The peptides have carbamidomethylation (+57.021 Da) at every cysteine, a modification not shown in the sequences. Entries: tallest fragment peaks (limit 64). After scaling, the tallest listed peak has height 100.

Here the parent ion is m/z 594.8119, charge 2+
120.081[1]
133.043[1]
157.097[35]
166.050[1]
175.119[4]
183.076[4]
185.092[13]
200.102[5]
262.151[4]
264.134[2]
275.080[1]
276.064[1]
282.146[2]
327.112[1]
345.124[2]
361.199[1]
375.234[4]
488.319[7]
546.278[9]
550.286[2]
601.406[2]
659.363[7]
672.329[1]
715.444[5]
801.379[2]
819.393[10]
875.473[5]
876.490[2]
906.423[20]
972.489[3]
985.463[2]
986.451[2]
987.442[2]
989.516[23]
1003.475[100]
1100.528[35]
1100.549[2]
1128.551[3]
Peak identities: 175.119 y1+, 262.151 y2+, 375.234 y3+, 488.319 y4+, 601.406 y5+, 715.444 y6+, 875.473 y7+, 989.516 y8+, 200.102 b2+, 972.489 y8-NH3+, 1100.549 y9-NH3+, 550.286 y9-H2O++, 183.076 b2-NH3+, 133.043 imm C(cam)
Peptide: AQNCNILLSR (99%)
Mass error: +1.0 ppm | Explained intensity: 22% | Bonds covered: 8 of 9 | Observed mass: 1187.609 Da
Likely co-fragmented peptide: SPPSCIGQWR, 2+, precursor 594.28. Ions: 185.092 b2+, 282.146 b3+, 361.199 y2+, 546.278 y4+, 659.363 y5+, 819.393 y6+, 906.423 y7+, 1003.475 y8+, 1100.528 y9+

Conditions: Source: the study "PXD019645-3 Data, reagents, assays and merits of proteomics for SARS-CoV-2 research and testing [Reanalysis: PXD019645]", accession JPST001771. Sample conditions: material: cells. Proteolysis was carried out with trypsin. These spectra were measured on Orbitrap Fusion Lumos.